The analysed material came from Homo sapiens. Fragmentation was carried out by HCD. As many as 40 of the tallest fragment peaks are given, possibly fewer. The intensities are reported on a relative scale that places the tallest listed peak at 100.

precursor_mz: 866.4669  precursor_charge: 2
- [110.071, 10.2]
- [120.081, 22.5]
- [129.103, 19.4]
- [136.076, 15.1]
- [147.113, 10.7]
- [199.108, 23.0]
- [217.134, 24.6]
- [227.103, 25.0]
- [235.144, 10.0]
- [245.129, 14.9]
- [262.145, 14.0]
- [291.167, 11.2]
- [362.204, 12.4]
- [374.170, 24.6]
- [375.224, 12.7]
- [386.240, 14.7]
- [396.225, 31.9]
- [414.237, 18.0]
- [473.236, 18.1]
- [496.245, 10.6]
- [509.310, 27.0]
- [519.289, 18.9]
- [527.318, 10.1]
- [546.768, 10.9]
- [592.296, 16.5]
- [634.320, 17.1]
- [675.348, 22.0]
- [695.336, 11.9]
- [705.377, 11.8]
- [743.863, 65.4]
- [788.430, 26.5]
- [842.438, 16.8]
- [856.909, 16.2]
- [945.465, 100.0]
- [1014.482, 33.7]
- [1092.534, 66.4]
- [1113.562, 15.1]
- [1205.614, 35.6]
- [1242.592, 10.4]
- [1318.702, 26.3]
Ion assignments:
519.289 y4
634.320 y5
945.465 y8
473.236 y8(2+)
1092.534 y9
546.768 y9(2+)
1205.614 y10
1318.702 y11
414.237 b5
527.318 b6
374.170 y3-NH3
396.225 b5-H2O
509.310 b6-H2O
386.240 a5
217.134 int(FP-CO)
245.129 int(FP)
120.081 imm. F
Best candidate: SLGGVLLFPVDDKESR (90%)
Modifications: none
Precursor error: -0.6 ppm
Organism: Homo sapiens
Order taken from the database: S1-V5, P9-D11, K13-R16